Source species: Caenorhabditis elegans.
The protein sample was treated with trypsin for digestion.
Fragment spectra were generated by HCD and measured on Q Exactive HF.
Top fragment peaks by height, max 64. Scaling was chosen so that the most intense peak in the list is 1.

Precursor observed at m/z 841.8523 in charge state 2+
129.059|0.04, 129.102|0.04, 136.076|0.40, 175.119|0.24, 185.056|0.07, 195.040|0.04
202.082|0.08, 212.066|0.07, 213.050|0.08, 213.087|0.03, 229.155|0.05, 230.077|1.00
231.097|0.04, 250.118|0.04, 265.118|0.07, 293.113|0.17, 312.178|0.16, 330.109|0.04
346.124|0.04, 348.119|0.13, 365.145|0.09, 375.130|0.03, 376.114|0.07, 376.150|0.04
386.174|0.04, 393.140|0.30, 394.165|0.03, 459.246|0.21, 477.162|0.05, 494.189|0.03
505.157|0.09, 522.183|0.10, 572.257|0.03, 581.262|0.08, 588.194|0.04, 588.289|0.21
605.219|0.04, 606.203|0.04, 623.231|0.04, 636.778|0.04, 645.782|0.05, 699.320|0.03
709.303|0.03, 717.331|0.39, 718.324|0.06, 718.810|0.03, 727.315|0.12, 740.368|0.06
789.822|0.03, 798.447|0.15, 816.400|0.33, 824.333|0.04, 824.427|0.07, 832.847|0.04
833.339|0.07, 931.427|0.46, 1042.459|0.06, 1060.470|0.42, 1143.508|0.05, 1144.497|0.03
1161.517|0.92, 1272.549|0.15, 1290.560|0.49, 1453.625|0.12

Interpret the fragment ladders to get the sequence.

For the precursor at m/z 841.8523 in charge state 2+, the neutral mass is 1681.690 Da.

The y series is read from the C-terminus and starts from water plus a proton (19.018):
y1 175.119: +156.101 = R
y2 312.178: +137.059 = H
y3 459.246: +147.068 = F
y4 588.289: +129.043 = E
y5 717.331: +129.042 = E
y6 816.400: +99.069 = V
y7 931.427: +115.027 = D
y8 1060.470: +129.043 = E
y9 1161.517: +101.047 = T
y10 1290.560: +129.043 = E
y11 1453.625: +163.065 = Y
MH+ exceeds the last y ion by 229.07, corresponding to possibly D + N

b series, reading in from the N-terminus, initial value a proton (1.007):
b2 230.077: +229.070 = possibly D + N
b3 393.140: +163.063 = Y
b4 522.183: +129.043 = E
b5 623.231: +101.048 = T

So far the sequence reads [229.070]YETEDVEEFHR, with masses in place of the unread parts.

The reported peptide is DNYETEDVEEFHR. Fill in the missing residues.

The gap of 229.070 is DN, calculated 229.070.
Peptide mass: 1681.686 Da (calculated).

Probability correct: 0.99
Ion assignments:
136.076  immonium Y
175.119  y1
202.082  a2
212.066  b2-H2O
213.050  b2-NH3
213.087  ET-H2O internal
230.077  b2
231.097  ET internal
265.118  YE-CO internal
293.113  YE internal
312.178  y2
346.124  TED internal
365.145  a3
375.130  b3-H2O
376.114  b3-NH3
393.140  b3
459.246  y3
494.189  a4
505.157  b4-NH3
522.183  b4
572.257  y9-H2O^2
581.262  y9^2
588.289  y4
605.219  b5-H2O
606.203  b5-NH3
623.231  b5
636.778  y10-H2O^2
645.782  y10^2
699.320  y5-H2O
717.331  y5
727.315  y11^2
816.400  y6
832.847  precursor-H2O^2
833.339  precursor-NH3^2
931.427  y7
1042.459  y8-H2O
1060.470  y8
1143.508  y9-H2O
1144.497  y9-NH3
1161.517  y9
1272.549  y10-H2O
1290.560  y10
1453.625  y11